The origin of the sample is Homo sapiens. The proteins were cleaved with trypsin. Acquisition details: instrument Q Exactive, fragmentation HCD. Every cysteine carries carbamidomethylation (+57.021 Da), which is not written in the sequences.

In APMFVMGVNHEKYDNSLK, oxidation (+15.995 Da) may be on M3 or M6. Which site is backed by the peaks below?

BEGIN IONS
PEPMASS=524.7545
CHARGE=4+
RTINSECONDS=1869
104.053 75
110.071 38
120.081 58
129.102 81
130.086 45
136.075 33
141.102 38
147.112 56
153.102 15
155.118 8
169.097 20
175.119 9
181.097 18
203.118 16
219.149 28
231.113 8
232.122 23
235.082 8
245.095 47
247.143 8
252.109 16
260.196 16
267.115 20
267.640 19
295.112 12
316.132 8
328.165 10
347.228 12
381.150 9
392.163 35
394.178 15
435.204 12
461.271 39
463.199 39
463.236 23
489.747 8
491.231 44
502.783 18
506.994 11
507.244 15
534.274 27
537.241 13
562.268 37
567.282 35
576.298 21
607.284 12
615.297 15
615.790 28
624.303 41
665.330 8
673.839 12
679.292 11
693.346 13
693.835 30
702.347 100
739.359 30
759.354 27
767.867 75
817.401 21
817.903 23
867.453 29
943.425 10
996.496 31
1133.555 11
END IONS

The modification resides on M3; written in full, APM(ox)FVMGVNHEKYDNSLK. b4 at 463.199, b5 at 562.268 and y13 2+ at 767.867 can be explained by M3 but not by M6.

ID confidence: 99%
Explained peaks:
147.11 → y1
260.20 → y2
347.23 → y3
461.27 → y4
576.30 → y5
739.36 → y6
867.45 → y7
996.50 → y8
1133.56 → y9
567.28 → y9 2+
624.30 → y10 2+
673.84 → y11 2+
702.35 → y12 2+
767.87 → y13 2+
817.40 → y14 2+
506.99 → y17 4+
169.10 → b2
316.13 → b3
463.20 → b4
562.27 → b5
129.10 → y1-H2O
130.09 → y1-NH3
489.75 → y8-H2O 2+
615.30 → y10-H2O 2+
615.79 → y10-NH3 2+
665.33 → y11-NH3 2+
693.35 → y12-H2O 2+
693.84 → y12-NH3 2+
759.35 → y13-NH3 2+
141.10 → a2
435.20 → a4
534.27 → a5
219.15 → int. FV-CO
245.10 → int. PM(ox)
247.14 → int. FV
252.11 → int. NH
267.12 → int. M(ox)F-CO
295.11 → int. M(ox)F
381.15 → int. NHE
392.16 → int. PM(ox)F
394.18 → int. M(ox)FV
491.23 → int. PM(ox)FV
679.29 → int. PM(ox)FVMG
104.05 → imm M
110.07 → imm H
120.08 → imm F
136.08 → imm Y
507.24 → y17 4+ isotope
817.90 → y14 2+ isotope